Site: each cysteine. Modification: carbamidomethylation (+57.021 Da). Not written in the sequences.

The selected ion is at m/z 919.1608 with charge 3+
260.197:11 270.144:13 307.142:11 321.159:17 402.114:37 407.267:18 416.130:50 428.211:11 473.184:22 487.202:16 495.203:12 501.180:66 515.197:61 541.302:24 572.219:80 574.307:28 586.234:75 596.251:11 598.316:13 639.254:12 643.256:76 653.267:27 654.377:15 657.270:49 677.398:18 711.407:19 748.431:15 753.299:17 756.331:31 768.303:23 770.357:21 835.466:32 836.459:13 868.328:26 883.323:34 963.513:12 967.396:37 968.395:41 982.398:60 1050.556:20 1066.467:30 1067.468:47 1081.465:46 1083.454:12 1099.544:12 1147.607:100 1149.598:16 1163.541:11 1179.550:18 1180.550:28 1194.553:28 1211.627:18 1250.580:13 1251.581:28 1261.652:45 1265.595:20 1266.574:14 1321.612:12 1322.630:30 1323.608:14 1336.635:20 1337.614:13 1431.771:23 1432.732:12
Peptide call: VAPATSAIITNDGIGINPSQSAGNVFLK
Estimated probability: 90%
Modified residues: none; Explained intensity: 23%; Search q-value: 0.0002
Explained peaks: y2 = 260.197, y3 = 407.267, y6 = 677.398, y7 = 748.431, y8 = 835.466, y9 = 963.513, y10 = 1050.556, y11 = 1147.607, y11^2 = 574.307, y12 = 1261.652, y14 = 1431.771, b7 = 598.316, b8 = 711.407, b13 = 1211.627, y23-18^2 = 1149.598, int(PAT) = 270.144, int(PATSA) = 428.211

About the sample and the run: The peptides result from digestion with trypsin. Acquisition: HCD on Q Exactive HF-X.